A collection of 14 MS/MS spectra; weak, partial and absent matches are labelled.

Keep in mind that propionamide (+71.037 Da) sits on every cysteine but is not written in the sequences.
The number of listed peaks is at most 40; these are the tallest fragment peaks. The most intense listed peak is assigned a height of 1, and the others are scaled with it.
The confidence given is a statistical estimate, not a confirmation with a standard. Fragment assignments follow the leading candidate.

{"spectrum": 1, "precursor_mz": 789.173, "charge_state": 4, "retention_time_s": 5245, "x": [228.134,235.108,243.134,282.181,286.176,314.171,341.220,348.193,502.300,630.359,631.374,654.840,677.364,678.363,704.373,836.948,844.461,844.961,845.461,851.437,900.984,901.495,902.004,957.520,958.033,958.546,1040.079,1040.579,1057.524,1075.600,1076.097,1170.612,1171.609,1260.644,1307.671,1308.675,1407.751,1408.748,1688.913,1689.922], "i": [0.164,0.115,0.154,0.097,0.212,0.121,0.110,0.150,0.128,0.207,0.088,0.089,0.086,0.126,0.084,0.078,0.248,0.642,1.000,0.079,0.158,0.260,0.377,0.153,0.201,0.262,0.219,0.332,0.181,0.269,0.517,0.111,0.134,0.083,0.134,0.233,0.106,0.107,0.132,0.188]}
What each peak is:
- b2+, 243.134
- a3+, 286.176
- b3+, 314.171
- y4+, 502.300
- y5+, 630.359
- y17+++, 677.364
- y16++, 958.033
- b19++, 1075.600
- b19++ iso1, 1076.097
Ranking:
* LEALQQAQEIDKLKGELIEM(+15.99)NLQIVDR: probable, 90%
Observed mass: 3152.663 Da

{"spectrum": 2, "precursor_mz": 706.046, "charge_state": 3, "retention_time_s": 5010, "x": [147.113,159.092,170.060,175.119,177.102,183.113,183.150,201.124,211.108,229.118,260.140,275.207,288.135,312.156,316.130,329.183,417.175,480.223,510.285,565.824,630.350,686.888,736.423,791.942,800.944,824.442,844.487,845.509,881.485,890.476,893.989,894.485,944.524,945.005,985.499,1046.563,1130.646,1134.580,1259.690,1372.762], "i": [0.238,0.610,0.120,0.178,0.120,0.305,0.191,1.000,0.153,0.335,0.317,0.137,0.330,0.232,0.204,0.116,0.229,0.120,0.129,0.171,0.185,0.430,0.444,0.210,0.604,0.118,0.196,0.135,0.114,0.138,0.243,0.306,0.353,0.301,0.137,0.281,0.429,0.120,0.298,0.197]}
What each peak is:
- y1+, 147.113
- immonium W, 159.092
- a2+, 201.124
- b2-H2O+, 211.108
- b2+, 229.118
- internal-TW-CO, 260.140
- y2+, 275.207
- internal-TW, 288.135
- b3-H2O+, 312.156
- internal-WE, 316.130
- internal-KEA, 329.183
- internal-TWE, 417.175
- y10++, 565.824
- y11++, 630.350
- y12++, 686.888
- y13++, 736.423
- y14-H2O++, 791.942
- y14++, 800.944
- y7+, 845.509
- y15++, 893.989
- y15++ iso1, 894.485
- b17++, 985.499
- y10+, 1130.646
- y11+, 1259.690
- y12+, 1372.762
Ranking:
* EVTWEVLEGEVEKEALKK: confident, 99%
Observed mass: 2115.116 Da

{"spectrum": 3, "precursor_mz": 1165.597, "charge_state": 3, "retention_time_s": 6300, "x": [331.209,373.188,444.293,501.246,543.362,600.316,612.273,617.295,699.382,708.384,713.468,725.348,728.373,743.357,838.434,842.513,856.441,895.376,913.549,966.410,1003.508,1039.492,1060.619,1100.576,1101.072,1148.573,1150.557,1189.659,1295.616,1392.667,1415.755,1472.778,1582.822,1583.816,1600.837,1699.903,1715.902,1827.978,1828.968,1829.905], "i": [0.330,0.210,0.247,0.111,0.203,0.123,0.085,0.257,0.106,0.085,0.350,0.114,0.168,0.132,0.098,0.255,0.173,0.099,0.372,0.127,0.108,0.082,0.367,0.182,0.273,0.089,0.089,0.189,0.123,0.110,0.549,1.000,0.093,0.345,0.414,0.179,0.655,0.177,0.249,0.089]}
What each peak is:
- y3+, 331.209
- internal-PFQ, 373.188
- y4+, 444.293
- internal-PFQGA, 501.246
- y5+, 543.362
- internal-PFQGAV, 600.316
- y13-H2O++, 699.382
- y13++, 708.384
- y7+, 713.468
- b8-H2O+, 725.348
- y14-NH3++, 728.373
- b8+, 743.357
- b9-H2O+, 838.434
- y8+, 842.513
- b9+, 856.441
- y9+, 913.549
- b10+, 1003.508
- y10+, 1060.619
- y21++, 1100.576
- y21++ iso1, 1101.072
- b11-H2O+, 1148.573
- y11+, 1189.659
- b12+, 1295.616
- b13+, 1392.667
- y13+, 1415.755
- y14+, 1472.778
- y15-H2O+, 1582.822
- y15-NH3+, 1583.816
- y15+, 1600.837
- y16+, 1699.903
- y18+, 1827.978
- y18+ iso1, 1828.968
Ranking:
* GLSEGVEALFYEPFQGAVQGPEEFAEGLVIGVR: confident, 99%
Observed mass: 3493.769 Da

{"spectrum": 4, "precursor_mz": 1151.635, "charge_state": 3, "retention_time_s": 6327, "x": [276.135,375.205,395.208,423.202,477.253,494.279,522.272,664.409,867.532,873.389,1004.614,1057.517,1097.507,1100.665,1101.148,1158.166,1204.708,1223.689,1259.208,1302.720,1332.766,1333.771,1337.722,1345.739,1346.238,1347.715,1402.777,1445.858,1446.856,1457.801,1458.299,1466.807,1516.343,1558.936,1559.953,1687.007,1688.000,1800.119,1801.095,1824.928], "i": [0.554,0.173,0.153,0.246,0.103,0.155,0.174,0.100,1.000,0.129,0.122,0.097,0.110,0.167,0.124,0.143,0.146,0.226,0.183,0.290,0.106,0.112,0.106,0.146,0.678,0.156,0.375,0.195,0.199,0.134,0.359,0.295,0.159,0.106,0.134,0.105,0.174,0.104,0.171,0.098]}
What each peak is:
- b3+, 276.135
- internal-FVQ, 375.205
- a4+, 395.208
- b4+, 423.202
- a5+, 494.279
- b5+, 522.272
- internal-PPLKID, 664.409
- y8+, 867.532
- y11+, 1204.708
- y12+, 1332.766
- y12+ iso1, 1333.771
- y25++, 1345.739
- y13+, 1445.858
- y13+ iso1, 1446.856
- y27-NH3++, 1457.801
- y27-NH3++ iso1, 1458.299
- y14+, 1558.936
- y14+ iso1, 1559.953
- y15+, 1687.007
- y15+ iso1, 1688.000
Ranking:
* GFAFVQLSSAMDASQLLQILQSLHPPLKIDGK: probable, 90%
Observed mass: 3451.883 Da

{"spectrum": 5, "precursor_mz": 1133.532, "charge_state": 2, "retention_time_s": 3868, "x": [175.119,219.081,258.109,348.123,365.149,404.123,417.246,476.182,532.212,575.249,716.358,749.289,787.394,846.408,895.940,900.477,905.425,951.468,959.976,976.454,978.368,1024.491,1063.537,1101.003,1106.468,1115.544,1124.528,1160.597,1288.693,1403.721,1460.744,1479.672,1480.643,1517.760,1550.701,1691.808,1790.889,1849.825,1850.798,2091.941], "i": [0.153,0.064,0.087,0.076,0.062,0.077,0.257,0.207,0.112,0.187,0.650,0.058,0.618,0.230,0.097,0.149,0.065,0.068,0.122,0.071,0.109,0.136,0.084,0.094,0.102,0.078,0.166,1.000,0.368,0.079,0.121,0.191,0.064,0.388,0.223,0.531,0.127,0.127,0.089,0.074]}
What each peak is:
- y1+, 175.119
- b2+, 219.081
- internal-EQ, 258.109
- b3+, 348.123
- internal-CGGD, 404.123
- y3+, 417.246
- b4+, 476.182
- b5+, 575.249
- y6+, 716.358
- b6+, 749.289
- y7+, 787.394
- y15++, 846.408
- y16++, 895.940
- y8+, 900.477
- y17-NH3++, 951.468
- y17++, 959.976
- b9+, 978.368
- y18++, 1024.491
- y9+, 1063.537
- b10+, 1106.468
- precursor-H2O++, 1124.528
- y10+, 1160.597
- y11+, 1288.693
- y12+, 1403.721
- y13+, 1460.744
- b13+, 1479.672
- y14+, 1517.760
- b14+, 1550.701
- y15+, 1691.808
- y16+, 1790.889
- b17+, 1849.825
- b19+, 2091.941
Ranking:
* SMEQVCGGDKPYIAPSDLER: confident, 99%
Observed mass: 2265.049 Da

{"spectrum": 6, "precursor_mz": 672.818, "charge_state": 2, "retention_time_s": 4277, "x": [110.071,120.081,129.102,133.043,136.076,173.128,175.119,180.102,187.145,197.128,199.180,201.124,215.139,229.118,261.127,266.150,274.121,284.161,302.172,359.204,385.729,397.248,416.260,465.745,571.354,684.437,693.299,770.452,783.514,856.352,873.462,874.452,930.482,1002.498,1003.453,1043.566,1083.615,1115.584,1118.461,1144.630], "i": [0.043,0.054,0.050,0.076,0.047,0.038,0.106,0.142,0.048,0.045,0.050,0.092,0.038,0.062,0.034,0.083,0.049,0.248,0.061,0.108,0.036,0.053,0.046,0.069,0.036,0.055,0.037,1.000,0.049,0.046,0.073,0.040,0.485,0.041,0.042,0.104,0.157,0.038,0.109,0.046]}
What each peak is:
- immonium F, 120.081
- immonium Y, 136.076
- y1+, 175.119
- a2+, 199.180
- y5+, 693.299
- y6+, 856.352
- y8+, 1118.461
Ranking:
* LLDFYNCTER: probable, 90%
Observed mass: 1343.621 Da

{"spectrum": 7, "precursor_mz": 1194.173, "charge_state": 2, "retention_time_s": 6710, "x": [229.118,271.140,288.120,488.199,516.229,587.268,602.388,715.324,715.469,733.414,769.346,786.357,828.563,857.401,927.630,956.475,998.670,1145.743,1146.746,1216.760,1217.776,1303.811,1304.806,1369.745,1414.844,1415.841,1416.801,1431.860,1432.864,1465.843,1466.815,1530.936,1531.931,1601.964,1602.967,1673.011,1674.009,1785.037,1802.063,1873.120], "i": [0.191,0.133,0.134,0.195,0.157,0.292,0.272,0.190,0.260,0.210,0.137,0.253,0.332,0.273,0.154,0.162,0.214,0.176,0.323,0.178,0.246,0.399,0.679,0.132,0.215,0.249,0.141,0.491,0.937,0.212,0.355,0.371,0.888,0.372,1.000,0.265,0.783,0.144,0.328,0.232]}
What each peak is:
- b2+, 229.118
- internal-AAQ, 271.140
- internal-TDA, 288.120
- b5+, 516.229
- b6+, 587.268
- y5+, 602.388
- b7+, 715.324
- y6+, 715.469
- b8-NH3+, 769.346
- b8+, 786.357
- y7+, 828.563
- b9+, 857.401
- y8+, 927.630
- b10+, 956.475
- y9+, 998.670
- y10+, 1145.743
- y11+, 1216.760
- y12+, 1303.811
- y13-NH3+, 1414.844
- y13-NH3+ iso1, 1415.841
- y13+, 1431.860
- y14+, 1530.936
- y15+, 1601.964
- y16+, 1673.011
Ranking:
* VETDAAQAAVQSAFAVLLTQLIK: confident, 99%
Observed mass: 2386.331 Da

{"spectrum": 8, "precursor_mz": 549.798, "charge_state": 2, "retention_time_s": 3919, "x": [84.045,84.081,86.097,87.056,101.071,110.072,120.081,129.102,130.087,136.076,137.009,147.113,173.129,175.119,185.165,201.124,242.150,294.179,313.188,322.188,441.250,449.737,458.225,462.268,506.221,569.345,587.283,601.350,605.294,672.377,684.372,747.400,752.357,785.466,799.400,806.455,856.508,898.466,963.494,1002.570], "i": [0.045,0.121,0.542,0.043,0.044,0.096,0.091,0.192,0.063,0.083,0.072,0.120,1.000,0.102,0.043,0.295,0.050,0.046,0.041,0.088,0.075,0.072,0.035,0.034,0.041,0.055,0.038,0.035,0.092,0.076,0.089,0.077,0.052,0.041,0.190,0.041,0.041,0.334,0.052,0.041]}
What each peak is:
- immonium K-NH3, 84.081
- immonium L/I, 86.097
- immonium F, 120.081
- y1-H2O+, 129.102
- y1-NH3+, 130.087
- y1+, 147.113
- a2+, 173.129
- b2+, 201.124
- y2+, 294.179
- y3+, 441.250
- y7++, 449.737
- internal-VDDK, 458.225
- internal-DDKF, 506.221
- y4+, 569.345
- y5+, 684.372
- y6+, 799.400
- y7+, 898.466
Ranking:
* SIVDDKFFK: confident, 99%
Observed mass: 1097.581 Da

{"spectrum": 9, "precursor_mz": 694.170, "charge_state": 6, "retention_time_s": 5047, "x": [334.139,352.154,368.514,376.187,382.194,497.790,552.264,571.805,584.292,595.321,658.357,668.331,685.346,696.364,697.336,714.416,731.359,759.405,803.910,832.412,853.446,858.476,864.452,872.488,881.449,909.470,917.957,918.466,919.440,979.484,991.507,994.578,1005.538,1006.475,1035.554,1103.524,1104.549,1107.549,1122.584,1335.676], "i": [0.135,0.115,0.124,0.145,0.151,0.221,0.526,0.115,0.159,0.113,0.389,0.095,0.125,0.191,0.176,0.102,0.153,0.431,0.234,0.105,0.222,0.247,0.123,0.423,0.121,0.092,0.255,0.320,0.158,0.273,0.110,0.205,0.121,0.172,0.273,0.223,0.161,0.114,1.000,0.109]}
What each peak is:
- y10+++, 368.514
- y10++, 552.264
- y5+, 584.292
- b5+, 595.321
- y6+, 731.359
- y7+, 832.412
- y8+, 919.440
- y9+, 1006.475
- y10+, 1103.524
Ranking:
* KYGVFFDDDYDYLQHLKEPSGPSELIPSSTFSAHNR: possible, 60%
Observed mass: 4158.976 Da

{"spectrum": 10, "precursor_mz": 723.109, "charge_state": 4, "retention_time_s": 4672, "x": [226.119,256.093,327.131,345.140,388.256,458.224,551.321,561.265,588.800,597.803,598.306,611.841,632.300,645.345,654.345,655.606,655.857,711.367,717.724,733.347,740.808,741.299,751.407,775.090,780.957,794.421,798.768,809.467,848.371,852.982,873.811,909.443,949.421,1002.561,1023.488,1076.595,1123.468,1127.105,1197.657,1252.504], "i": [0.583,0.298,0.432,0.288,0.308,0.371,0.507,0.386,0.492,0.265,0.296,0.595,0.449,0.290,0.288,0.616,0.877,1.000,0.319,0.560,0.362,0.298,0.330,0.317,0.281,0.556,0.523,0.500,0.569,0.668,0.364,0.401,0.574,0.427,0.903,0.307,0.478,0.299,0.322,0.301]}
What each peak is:
- b2-NH3+, 226.119
- y4+, 388.256
- y5+, 551.321
- b10-H2O++, 588.800
- b10++, 597.803
- b10++ iso1, 598.306
- b11-H2O++, 645.345
- b11++, 654.345
- b12++, 711.367
- y7+, 794.421
- y8+, 909.443
- y9+, 1023.488
Ranking:
* KNNHHLFTTTINLNSMNDGWYGALK: probable, 90%
Observed mass: 2888.407 Da

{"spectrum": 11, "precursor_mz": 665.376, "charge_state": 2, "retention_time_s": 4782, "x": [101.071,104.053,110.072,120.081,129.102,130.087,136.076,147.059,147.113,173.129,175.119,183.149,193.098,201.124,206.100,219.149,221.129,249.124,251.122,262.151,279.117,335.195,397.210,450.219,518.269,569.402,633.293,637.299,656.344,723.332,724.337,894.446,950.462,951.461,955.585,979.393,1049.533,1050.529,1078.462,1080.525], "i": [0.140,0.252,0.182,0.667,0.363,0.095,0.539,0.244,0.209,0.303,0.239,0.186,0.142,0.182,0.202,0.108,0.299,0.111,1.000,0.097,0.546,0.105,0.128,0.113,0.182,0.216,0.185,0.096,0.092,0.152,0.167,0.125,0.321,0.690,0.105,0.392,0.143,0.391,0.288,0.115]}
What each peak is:
- y1-H2O+, 129.102
- y1-NH3+, 130.087
- y1+, 147.113
- a2+, 173.129
- b2+, 201.124
- y5+, 569.402
- y9+, 955.585
Ranking:
* SLCSEAVPLLVK: probable, 90%
Observed mass: 1328.737 Da

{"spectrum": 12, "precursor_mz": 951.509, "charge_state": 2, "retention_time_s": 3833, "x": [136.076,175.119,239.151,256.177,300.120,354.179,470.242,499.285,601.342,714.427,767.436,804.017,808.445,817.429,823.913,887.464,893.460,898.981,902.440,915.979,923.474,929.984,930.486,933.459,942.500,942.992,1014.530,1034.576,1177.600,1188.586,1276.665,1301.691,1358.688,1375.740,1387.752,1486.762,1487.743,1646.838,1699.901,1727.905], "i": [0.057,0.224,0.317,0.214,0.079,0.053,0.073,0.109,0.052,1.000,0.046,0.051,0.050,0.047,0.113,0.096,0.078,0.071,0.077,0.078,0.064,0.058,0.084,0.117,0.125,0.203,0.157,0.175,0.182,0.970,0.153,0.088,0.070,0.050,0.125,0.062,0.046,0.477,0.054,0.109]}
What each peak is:
- immonium Y, 136.076
- y1+, 175.119
- b2-NH3+, 239.151
- b2+, 256.177
- internal-PCVV, 470.242
- y5+, 601.342
- y6+, 714.427
- y15++, 823.913
- y16-NH3++, 893.460
- precursor-H2O++, 942.500
- precursor-NH3++, 942.992
- y10+, 1014.530
- y11+, 1177.600
- b11+, 1188.586
- y12+, 1276.665
- b13+, 1358.688
- y13+, 1375.740
- b14+, 1486.762
- y15+, 1646.838
- a16+, 1699.901
- b16+, 1727.905
Ranking:
* VRPCVVYGGADIGQQIR: confident, 99%
Observed mass: 1901.003 Da

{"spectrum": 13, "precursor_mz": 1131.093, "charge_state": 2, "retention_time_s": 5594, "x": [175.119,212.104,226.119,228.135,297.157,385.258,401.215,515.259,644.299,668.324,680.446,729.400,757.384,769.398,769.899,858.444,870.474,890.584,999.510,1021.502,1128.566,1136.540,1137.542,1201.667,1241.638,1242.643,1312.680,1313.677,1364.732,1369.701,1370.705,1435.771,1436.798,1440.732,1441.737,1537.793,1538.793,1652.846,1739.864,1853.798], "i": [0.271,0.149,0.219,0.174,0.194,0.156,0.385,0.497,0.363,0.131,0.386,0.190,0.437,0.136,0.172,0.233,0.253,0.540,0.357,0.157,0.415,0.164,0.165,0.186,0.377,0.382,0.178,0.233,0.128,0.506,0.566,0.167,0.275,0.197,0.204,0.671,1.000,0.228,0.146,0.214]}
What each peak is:
- y1+, 175.119
- b2+, 228.135
- y3+, 385.258
- y6+, 680.446
- y8+, 890.584
Ranking:
* VQFFSSEGSDTSVPIPVVPLR: probable, 90%
Observed mass: 2260.171 Da

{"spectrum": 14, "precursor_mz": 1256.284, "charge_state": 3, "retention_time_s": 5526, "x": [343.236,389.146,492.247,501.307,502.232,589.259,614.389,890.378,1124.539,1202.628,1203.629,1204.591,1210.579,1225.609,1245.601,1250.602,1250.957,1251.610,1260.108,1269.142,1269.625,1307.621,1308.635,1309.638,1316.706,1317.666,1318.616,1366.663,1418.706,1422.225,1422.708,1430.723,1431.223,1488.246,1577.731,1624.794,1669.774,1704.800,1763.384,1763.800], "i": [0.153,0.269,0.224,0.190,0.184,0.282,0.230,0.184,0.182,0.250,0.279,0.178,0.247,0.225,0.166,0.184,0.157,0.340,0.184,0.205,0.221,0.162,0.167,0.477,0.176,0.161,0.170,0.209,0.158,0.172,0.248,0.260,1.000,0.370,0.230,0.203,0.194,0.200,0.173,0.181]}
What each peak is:
- y3+, 343.236
- b4-H2O+, 389.146
- y5+, 501.307
- b5-H2O+, 502.232
- b6-H2O+, 589.259
- y6+, 614.389
- b8-NH3+, 890.378
- y10+, 1202.628
- y10+ iso1, 1203.629
- precursor-NH3+++, 1250.602
- y23-NH3++, 1260.108
- b12+, 1318.616
- y26-NH3++, 1422.225
- y26++, 1430.723
Ranking:
* EGYGLSWNPNLSGHLLSASDDHTICLWDISAVPK: possible, 60%
Observed mass: 3765.830 Da

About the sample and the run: The sample derives from Homo sapiens. The proteins underwent trypsin digestion. Recorded with HCD fragmentation (instrument: Q Exactive HF).